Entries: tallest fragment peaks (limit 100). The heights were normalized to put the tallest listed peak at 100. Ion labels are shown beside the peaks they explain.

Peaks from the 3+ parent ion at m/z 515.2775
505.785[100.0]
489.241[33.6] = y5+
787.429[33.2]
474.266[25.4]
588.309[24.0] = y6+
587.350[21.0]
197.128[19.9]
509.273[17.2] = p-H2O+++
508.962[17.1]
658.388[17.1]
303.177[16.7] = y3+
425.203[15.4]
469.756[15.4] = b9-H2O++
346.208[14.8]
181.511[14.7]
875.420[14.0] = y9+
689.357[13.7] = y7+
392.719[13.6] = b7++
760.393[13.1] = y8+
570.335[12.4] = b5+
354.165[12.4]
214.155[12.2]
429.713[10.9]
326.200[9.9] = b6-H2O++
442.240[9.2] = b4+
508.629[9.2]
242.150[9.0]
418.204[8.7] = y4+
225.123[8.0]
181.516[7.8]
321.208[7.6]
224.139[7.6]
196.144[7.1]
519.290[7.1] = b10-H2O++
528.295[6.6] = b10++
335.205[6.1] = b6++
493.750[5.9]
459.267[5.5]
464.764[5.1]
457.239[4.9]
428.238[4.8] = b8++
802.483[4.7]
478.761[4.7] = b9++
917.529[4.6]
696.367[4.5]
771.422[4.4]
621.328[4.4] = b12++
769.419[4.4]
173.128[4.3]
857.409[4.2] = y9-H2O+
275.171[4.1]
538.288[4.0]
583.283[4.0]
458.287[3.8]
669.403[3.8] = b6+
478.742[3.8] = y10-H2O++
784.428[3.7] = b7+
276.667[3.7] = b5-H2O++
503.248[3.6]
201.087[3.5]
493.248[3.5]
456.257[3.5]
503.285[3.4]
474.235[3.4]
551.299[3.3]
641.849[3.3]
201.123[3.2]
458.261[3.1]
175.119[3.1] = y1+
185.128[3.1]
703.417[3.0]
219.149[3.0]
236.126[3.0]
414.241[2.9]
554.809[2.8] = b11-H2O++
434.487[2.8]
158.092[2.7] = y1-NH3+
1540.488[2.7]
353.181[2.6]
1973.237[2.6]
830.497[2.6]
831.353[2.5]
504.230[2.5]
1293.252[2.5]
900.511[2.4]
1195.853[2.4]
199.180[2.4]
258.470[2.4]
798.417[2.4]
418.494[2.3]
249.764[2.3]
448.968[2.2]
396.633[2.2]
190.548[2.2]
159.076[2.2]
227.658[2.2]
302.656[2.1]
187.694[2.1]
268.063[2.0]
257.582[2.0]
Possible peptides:
#1 RLGDKVDATVADAGR: almost certain, 99%
Formula: C63H110N22O23 | Monoisotopic mass: 1542.8114 Da | Matched intensity: 33% | Bond coverage: 10 of 14 | Protein match: Uncharacterized protein (CHLRE_12g488150v5, A0A2K3D2A0) | Measured neutral mass: 1542.811 Da

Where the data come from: Organism: Chlamydomonas reinhardtii. Sample conditions: strain: CC-4422 (dhc1b-3, mt+); genotype: dhc1b-3 temperature-sensitive dynein-2 heavy chain mutant; material: cilia; treatment: 34 °C for 10 hours, in situ DSSO cross-linking; medium: Tris-acetate-phosphate (TAP); extract: DSSO cross-linked peptides, size exclusion chromatography fraction; fraction: SEC B12. enzyme=trypsin. The mass spectrometer used for acquisition was Orbitrap Eclipse.